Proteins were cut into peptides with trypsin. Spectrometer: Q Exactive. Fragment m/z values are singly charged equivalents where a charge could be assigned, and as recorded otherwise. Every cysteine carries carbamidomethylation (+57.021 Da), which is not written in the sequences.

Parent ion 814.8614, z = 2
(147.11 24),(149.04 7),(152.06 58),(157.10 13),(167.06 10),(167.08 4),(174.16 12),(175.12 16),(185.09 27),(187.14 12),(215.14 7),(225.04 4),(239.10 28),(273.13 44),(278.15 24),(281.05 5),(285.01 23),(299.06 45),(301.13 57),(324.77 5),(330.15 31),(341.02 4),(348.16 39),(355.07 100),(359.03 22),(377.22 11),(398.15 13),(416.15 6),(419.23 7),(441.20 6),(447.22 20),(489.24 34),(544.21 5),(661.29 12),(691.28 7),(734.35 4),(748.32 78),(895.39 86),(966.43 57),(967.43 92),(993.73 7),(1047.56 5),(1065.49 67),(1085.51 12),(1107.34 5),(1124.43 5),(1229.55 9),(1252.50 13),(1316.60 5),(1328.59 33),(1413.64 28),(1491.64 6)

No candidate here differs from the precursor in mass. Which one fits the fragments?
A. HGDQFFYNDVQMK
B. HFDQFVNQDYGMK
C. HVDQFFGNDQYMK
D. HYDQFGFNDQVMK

HYDQFGFNDQVMK, candidate D. Matched b and y ions stand at 6 for A, 4 for B, 3 for C and 15 for D.

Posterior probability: 99%
Annotation:
mz,ion
147.11,y1
273.13,a2
278.15,y2
301.13,b2
377.22,y3
398.15,b3-H2O
416.15,b3
544.21,b4
691.28,b5
734.35,y6
748.32,b6
895.39,b7
1085.51,y9
1124.43,b9
1252.50,b10
1328.59,y11
1491.64,y12